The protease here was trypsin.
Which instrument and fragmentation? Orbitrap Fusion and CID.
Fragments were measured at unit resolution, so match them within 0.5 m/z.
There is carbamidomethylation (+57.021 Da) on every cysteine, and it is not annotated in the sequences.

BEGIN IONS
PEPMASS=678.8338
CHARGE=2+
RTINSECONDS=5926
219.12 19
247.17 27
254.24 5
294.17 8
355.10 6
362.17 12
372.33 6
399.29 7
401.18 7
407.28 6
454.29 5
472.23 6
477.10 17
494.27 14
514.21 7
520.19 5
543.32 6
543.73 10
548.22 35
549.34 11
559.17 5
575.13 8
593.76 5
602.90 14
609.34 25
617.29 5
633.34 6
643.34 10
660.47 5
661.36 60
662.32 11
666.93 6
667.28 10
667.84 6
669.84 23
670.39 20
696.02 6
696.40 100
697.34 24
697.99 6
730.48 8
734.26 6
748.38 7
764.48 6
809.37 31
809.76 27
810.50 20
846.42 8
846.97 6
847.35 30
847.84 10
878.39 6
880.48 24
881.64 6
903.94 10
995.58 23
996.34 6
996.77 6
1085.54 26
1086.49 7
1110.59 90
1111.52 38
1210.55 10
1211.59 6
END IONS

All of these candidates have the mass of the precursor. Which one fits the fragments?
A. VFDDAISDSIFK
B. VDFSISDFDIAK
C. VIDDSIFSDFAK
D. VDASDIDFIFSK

A, namely VFDDAISDSIFK. Ion matches (b and y): 16 for A, 7 for B, 2 for C and 2 for D.

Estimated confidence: 99%
Interpreted peaks:
ion	m/z
a2+	219.12
b2+	247.17
y2+	294.17
b3+	362.17
y3+	407.28
b4+	477.10
y4+	494.27
a5+	520.19
b5+	548.22
b5+ isotope	549.34
y5+	609.34
a6+	633.34
b6-H2O+	643.34
b6+	661.36
b6+ isotope	662.32
prec-H2O++	669.84
y6+	696.40
y6+ isotope	697.34
b7-H2O+	730.48
b7+	748.38
y7+	809.37
y8+	880.48
y8+ isotope	881.64
y9+	995.58
y10+	1110.59
y10+ isotope	1111.52
b11+	1210.55
b11+ isotope	1211.59